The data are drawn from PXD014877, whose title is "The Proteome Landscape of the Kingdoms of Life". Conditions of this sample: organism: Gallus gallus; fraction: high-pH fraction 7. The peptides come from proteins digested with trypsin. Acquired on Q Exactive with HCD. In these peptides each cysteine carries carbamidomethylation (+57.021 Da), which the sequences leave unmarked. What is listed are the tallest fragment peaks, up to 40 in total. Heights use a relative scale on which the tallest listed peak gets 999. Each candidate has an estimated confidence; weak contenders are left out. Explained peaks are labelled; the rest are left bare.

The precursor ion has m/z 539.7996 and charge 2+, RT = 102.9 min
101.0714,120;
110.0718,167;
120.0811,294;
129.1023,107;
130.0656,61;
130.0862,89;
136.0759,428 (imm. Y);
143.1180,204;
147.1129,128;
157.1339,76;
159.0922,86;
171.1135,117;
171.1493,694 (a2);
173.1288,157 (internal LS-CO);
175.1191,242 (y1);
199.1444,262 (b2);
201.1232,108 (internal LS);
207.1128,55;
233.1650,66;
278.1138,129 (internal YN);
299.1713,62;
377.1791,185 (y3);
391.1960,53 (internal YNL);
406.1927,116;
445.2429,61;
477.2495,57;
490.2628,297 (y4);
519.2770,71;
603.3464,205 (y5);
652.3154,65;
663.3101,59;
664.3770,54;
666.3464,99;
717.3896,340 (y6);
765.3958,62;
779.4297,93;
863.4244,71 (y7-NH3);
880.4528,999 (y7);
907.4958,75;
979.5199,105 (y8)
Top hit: VVYNLLSDR [99%]
Modified residues: none | Mass error: +2.6 ppm | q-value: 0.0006 | Order taken from the database: S7-D8